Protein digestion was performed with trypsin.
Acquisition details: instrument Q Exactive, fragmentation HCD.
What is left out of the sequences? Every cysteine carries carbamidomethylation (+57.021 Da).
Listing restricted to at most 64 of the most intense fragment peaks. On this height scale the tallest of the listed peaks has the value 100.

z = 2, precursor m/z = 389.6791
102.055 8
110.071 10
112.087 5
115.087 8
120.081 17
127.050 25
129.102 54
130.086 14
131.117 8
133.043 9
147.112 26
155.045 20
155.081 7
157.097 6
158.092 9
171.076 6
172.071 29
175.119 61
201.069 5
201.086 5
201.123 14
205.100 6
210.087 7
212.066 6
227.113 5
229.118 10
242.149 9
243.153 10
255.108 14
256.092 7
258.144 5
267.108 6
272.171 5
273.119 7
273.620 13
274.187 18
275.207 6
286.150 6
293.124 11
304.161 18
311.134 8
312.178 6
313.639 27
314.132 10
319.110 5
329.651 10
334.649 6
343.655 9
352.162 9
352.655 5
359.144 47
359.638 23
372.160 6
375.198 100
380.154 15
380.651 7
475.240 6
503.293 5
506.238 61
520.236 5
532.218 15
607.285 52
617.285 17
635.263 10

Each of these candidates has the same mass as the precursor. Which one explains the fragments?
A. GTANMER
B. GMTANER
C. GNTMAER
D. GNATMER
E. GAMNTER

Answer: C
b and y ions matched: 2 for A, 2 for B, 7 for C, 4 for D and 2 for E.

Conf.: almost certain
Annotation: 175.12 is y1, 304.16 is y2, 375.20 is y3, 506.24 is y4, 607.29 is y5, 172.07 is b2, 273.12 is b3, 158.09 is y1-NH3, 286.15 is y2-H2O, 352.16 is y6-H2O++, 352.66 is y6-NH3++, 155.05 is b2-NH3, 255.11 is b3-H2O, 256.09 is b3-NH3, 201.09 is int(AE), 102.06 is immonium E, 112.09 is immonium R-NH3